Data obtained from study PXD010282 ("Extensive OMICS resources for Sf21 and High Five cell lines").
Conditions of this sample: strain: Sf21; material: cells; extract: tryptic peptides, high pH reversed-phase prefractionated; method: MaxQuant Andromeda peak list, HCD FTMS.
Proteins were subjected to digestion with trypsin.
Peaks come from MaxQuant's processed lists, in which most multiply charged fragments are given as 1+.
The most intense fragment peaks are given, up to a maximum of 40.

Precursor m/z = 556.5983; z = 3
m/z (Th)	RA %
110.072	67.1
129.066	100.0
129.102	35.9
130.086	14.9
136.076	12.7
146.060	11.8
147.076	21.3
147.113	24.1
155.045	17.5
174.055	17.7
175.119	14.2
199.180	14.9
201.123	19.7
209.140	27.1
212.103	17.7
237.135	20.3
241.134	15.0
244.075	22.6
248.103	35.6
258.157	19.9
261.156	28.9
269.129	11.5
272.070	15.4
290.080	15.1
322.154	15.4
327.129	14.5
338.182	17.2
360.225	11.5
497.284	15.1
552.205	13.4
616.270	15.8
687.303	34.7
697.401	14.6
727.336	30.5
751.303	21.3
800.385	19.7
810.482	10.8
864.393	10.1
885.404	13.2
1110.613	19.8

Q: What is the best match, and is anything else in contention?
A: EC[+57.0215]PNDNQLSLHVNK
Confidence: 99%

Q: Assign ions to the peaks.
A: 110.072: imm H, 129.102: y_1-H2O+, 130.086: y_1-NH3+, 147.113: y_1+, 261.156: y_2+, 272.070: b_2-H2O+, 290.080: b_2+, 327.129: internal-PND, 338.182: internal-SLH, 360.225: y_3+, 497.284: y_4+, 697.401: y_6+, 810.482: y_7+